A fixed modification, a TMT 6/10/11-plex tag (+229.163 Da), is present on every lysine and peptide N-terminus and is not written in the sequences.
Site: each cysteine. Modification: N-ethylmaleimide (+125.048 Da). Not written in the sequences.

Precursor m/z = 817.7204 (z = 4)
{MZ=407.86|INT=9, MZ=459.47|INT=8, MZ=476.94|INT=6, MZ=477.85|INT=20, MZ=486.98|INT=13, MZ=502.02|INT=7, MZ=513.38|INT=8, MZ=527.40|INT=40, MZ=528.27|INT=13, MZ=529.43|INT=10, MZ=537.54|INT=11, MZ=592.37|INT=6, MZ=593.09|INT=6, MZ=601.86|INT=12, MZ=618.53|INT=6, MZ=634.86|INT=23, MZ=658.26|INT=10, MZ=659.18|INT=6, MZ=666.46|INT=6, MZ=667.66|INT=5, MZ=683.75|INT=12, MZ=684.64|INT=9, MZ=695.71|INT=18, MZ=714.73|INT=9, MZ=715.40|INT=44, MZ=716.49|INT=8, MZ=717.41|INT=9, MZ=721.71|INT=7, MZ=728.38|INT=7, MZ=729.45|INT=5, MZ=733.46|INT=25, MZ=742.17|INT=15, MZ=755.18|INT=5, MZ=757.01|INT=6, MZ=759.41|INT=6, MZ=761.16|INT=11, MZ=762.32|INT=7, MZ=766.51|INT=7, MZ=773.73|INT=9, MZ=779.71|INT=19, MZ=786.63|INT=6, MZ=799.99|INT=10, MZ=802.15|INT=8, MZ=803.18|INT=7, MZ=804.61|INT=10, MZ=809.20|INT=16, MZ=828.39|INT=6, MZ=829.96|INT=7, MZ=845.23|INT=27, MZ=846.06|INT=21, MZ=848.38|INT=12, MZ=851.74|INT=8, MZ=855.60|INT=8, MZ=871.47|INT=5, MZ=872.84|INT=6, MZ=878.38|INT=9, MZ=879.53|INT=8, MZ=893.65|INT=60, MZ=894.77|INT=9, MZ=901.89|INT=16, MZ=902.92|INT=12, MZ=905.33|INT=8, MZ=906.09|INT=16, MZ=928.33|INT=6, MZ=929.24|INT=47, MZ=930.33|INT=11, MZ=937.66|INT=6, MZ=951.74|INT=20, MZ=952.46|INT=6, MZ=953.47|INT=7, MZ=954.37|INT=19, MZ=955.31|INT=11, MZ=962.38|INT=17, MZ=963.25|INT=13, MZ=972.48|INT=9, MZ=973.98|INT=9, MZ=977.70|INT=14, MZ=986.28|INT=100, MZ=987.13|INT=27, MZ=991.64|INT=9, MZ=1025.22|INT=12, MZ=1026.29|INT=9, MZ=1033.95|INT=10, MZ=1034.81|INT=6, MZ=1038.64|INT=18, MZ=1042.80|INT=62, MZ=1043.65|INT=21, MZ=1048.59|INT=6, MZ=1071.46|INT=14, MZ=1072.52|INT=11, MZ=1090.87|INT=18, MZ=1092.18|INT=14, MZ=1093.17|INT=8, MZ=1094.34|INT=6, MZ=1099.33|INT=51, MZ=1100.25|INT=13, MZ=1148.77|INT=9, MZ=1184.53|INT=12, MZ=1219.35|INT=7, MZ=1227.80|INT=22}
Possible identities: {"NGQWVGTVLLNACEIIERPSKK": "99%"}
Mods: only the fixed ones
Precursor mass error: +3.3 ppm
Matched intensity: 36%
Bond coverage: 12 of 21
Protein match: Oxysterol-binding protein-related protein 8 (Osbpl8, B9EJ86)
Protein positions: 184-205
Taxon: Mus musculus
Ions assigned: 733.46 (y(2)), 537.54 (y(5)²⁺), 779.71 (y(9)²⁺), 893.65 (y(10)²⁺), 929.24 (y(11)²⁺), 986.28 (y(12)²⁺), 1042.80 (y(13)²⁺), 1099.33 (y(14)²⁺), 1148.77 (y(15)²⁺), 1227.80 (y(17)²⁺), 715.40 (b(4)), 871.47 (b(6)), 972.48 (b(7)), 1071.46 (b(8)), 1184.53 (b(9)), 742.17 (b(12)²⁺), 1072.52 (b(8)+i)

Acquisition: The biological source of the sample is Mus musculus. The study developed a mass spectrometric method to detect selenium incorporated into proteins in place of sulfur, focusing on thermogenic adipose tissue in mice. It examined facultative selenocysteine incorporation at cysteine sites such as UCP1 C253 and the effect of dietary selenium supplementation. Digestion was done with trypsin. Mass spectrometer: LTQ Orbitrap Velos. Fragmentation method: CID. Fragments were measured at unit resolution, so match them within 0.5 m/z.